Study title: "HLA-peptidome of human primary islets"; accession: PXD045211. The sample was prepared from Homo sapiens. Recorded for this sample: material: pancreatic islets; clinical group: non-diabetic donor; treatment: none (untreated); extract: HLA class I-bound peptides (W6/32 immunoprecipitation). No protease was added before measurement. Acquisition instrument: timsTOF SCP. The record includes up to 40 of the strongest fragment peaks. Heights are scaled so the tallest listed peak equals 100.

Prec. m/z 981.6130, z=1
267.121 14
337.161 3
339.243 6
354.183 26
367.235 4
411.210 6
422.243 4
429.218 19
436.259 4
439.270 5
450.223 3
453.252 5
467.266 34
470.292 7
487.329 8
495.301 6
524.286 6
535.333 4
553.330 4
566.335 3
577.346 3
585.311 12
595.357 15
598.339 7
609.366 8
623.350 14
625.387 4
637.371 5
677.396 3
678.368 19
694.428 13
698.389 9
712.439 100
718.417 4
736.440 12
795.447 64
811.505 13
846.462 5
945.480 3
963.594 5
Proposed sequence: GLVPQQIKV
Confidence: 99%
Other possibilities: none
Modified residues: none
Formula: C45H80N12O12
Monoisotopic mass: 980.6019 Da
Precursor error: +3.9 ppm
Explained intensity: 53%
Bonds covered: 6 of 8
Protein: Vigilin (HDLBP, Q00341)
Residues: 18-26
Precursor neutral mass: 980.606 Da
Stretches of unproven order: G1-L2, K8-V9
Peaks accounted for:
267.121 14 n/a
337.161 3 n/a
339.243 6 a4
354.183 26 internal PQQ
367.235 4 b4
411.210 6 n/a
422.243 4 n/a
429.218 19 n/a
436.259 4 n/a
439.270 5 n/a
450.223 3 n/a
453.252 5 internal VPQQ
467.266 34 internal PQQI
470.292 7 y4-NH3
487.329 8 y4
495.301 6 b5
524.286 6 n/a
535.333 4 n/a
553.330 4 n/a
566.335 3 n/a
577.346 3 n/a
585.311 12 n/a
595.357 15 a6
598.339 7 n/a
609.366 8 n/a
623.350 14 b6
625.387 4 n/a
637.371 5 n/a
677.396 3 n/a
678.368 19 n/a
694.428 13 n/a
698.389 9 n/a
712.439 100 y6
718.417 4 b7-H2O
736.440 12 b7
795.447 64 n/a
811.505 13 y7
846.462 5 n/a
945.480 3 n/a
963.594 5 p-H2O